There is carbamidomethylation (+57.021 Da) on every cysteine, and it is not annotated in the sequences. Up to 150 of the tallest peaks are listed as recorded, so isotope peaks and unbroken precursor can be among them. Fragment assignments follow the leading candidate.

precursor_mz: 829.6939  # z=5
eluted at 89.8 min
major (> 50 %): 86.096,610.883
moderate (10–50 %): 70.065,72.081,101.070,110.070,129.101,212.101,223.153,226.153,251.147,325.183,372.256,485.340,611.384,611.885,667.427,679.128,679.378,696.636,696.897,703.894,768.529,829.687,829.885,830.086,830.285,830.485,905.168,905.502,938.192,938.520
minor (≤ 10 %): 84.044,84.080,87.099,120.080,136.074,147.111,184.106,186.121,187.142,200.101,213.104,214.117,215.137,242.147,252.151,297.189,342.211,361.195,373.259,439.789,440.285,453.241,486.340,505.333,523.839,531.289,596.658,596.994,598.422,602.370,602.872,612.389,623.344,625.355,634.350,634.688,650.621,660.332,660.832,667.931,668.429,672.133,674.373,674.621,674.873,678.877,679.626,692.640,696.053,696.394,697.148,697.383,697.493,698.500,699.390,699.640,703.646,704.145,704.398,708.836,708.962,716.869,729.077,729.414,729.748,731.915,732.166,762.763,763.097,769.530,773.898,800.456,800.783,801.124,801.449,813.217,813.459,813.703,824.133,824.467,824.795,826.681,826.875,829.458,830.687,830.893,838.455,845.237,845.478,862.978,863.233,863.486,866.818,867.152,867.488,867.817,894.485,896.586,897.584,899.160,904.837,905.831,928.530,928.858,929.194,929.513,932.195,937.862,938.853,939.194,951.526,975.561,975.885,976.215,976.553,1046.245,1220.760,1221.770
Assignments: 86.096 imm L/I, 610.883 y11^2, 611.384 y11^2 M+1, 72.081 imm V, 372.256 y3, 830.086 parent^5 M+2, 830.285 parent^5 M+3, 829.885 parent^5 M+1, 212.101 internal-PN, 251.147 b2, 70.065 imm P, 611.885 y11^2 M+2, 110.070 imm H, 667.427 y12^2, 829.687 parent^5, 325.183 internal-LPN, 938.192 b26^3 M+1, 101.070 imm Q, 768.529 y7, 905.168 b25^3 M+1, 905.502 b25^3 M+2, 226.153 internal-PK, 938.520 b26^3 M+2, 485.340 y4, 223.153 a2, 129.101 y1-18, 667.931 y12^2 M+1, 598.422 y5, 904.837 b25^3, 937.862 b26^3, 453.241 internal-PNIQ, 697.493 y6, 896.586 y8, 373.259 y3 M+1, 84.044 imm E-18, 729.077 b19^3, 769.530 y7 M+1, 602.370 y11-17^2, 975.561 b27^3, 938.853 b26^3 M+3, 84.080 imm K-17, 200.101 internal-AQ, 867.152 b23^3 M+1, 824.467 b22^3 M+1, 800.456 b21^3, 634.350 b16^3, 905.831 b25^3 M+3, 147.111 y1, 634.688 b16^3 M+1, 668.429 y12^2 M+2, 440.285 y8-17^2, 1220.760 y11, 187.142 internal-TI-28, 696.394 b18^3 M+1, 824.133 b22^3, 660.332 b11^2, 214.117 internal-GGV, 612.389 y11^2 M+3, 87.099 imm L/I M+1, 184.106 internal-PN-28, 215.137 internal-TI, 866.818 b23^3, 729.414 b19^3 M+1, 596.658 b15^3, 698.500 y6 M+1, 1221.770 y11 M+1, 894.485 b15^2, 897.584 y8 M+1, 242.147 internal-LQ, 867.488 b23^3 M+2, 729.748 b19^3 M+2, 773.898 b13^2, 824.795 b22^3 M+2, 531.289 b9^2, 596.994 b15^3 M+1, 213.104 internal-PN M+1, 867.817 b23^3 M+3, 252.151 b2 M+1, 602.872 y11-17^2 M+1, 928.530 b8-18, 361.195 b3-18, 716.869 b12^2, 486.340 y4 M+1, 696.053 b18^3, 762.763 b20^3, 623.344 internal-PNIQAV, 505.333 y9^2, 186.121 internal-GK, 660.832 b11^2 M+1, 763.097 b20^3 M+1, 929.513 b8-17
Possible peptides:
1) HLQLAIRNDEELNKLLGKVTIAQGGVLPNIQAVLLPKK (very strong)
Modifications: none; Precursor error: +1.7 ppm; Matched intensity: 75%; Measured neutral mass: 4143.433 Da

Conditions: The sample is from Homo sapiens. Experimental condition: strain: U2OS; material: cells; method: SILAC labelling, Q Exactive. Protease: trypsin. Fragmentation: HCD.